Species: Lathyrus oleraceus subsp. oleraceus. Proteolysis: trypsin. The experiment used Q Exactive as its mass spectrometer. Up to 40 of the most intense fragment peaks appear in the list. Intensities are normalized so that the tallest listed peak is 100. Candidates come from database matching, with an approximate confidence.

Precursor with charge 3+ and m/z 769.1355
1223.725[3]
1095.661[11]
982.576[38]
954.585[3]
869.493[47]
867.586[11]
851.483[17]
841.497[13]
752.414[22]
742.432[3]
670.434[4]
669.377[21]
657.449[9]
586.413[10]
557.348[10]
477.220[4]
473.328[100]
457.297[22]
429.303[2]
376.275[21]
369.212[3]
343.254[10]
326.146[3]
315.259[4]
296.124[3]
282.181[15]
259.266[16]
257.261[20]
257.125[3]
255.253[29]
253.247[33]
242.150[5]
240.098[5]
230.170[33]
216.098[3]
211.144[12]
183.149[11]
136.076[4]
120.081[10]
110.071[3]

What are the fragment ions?
183.15 [PL-CO internal]; 211.14 [PL internal]; 216.10 [QS internal]; 230.17 [whole tag]; 242.15 [LQ internal]; 257.13 [QQ internal]; 282.18 [PLA internal]; 315.26 [a1]; 343.25 [b1]; 369.21 [SPLA internal]; 376.28 [y1]; 429.30 [a2]; 457.30 [b2]; 473.33 [y2]; 586.41 [y3]; 657.45 [y4]; 669.38 [b4]; 752.41 [b5-H2O]; 841.50 [a6]; 851.48 [b6-H2O]; 867.59 [y6]; 869.49 [b6]; 954.59 [a7]; 982.58 [b7]; 1095.66 [b8]; 1223.73 [b9]

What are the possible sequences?
(tmt)-LNPDTVLLQQSPLALPK(tmt)
Confidence in the match: near certain
Runners-up: nothing close

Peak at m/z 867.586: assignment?
At m/z 867.586 the ion is y6, which denotes the last 6 residues (PLALPK), charge 1+.

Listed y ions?
y1, y2, y3, y4 and y6.